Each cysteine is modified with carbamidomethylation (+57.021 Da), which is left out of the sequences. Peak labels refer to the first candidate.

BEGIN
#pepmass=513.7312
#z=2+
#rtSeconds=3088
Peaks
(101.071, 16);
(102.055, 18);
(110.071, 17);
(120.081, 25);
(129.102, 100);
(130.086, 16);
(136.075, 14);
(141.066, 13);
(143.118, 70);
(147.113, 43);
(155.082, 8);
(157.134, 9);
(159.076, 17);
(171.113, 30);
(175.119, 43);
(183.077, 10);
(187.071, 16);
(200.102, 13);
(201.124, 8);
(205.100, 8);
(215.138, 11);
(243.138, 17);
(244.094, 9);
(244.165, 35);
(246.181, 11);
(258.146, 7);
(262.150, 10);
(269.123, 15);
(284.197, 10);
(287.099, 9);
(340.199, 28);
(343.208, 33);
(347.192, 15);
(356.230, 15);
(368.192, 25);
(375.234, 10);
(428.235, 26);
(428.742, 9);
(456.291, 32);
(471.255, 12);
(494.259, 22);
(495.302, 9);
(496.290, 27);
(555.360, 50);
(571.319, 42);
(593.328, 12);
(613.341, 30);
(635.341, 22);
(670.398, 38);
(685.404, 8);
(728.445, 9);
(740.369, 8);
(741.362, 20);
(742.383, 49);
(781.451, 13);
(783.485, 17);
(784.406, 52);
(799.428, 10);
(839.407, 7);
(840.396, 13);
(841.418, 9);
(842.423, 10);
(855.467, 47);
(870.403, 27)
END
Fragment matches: imm E 102.055, imm F 120.081, y1-H2O 129.102, y1-NH3 130.086, y1 147.113, y2-H2O 258.146, b3 287.099, y3 347.192, y4 494.259, y5 593.328, y6 740.369
Top hit: DGNM(ox)VFAEK
Probability: 90%
Other possibilities: nothing close
Chemical formula: C43H67N11O16S
Theoretical neutral mass: 1025.4488 Da
Share of listed intensity explained: 20%
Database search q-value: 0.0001
Neutral mass: 1025.448 Da
Order taken from the database: D1-N3, A7-E8
Likely co-fragmented peptide: GRNPSTGAEVDIPAR, 3+, precursor 513.93. Ions: y1 175.119, y3 343.208, y4 456.291, y5 571.319, b8 741.362, y7 799.428, b9 870.403

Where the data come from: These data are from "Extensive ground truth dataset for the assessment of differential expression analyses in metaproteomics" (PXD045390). Digestion enzyme: trypsin. Precursors were fragmented using HCD; instrument: Orbitrap Exploris 480.